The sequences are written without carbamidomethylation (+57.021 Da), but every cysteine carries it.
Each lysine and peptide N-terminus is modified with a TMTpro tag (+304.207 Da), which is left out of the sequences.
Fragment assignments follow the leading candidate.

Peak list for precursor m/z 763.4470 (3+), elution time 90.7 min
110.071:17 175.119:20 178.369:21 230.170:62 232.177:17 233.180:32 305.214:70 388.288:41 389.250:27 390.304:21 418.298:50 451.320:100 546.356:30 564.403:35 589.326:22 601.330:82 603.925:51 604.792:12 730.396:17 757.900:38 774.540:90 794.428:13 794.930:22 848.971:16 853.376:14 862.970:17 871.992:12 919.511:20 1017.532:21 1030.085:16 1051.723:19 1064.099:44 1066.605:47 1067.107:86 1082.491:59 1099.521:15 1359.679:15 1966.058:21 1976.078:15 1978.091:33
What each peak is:
ion	m/z
tag ion	305.21
a_1	390.30
b_1	418.30
y_1	451.32
b_2	546.36
y_2	564.40
y_5++	603.93
b_7++	757.90
y_4	774.54
b_9++	862.97
y_9++	871.99
b_10++	919.51
b_6	1082.49
Top candidate: LQTCCDKPLLK, high
Modified residues: only the fixed ones
Precursor error: -1.0 ppm
Share of listed intensity explained: 43%
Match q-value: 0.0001
Residues whose order the peaks leave open: T3-D6, P8-L9

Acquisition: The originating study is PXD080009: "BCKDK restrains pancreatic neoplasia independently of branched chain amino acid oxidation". Biological source: Mus musculus. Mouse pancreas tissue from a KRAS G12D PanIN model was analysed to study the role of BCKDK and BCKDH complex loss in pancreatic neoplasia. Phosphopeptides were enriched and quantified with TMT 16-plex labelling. Cleavage enzyme: trypsin. Fragmentation was carried out by HCD, with Orbitrap Fusion Lumos as the instrument.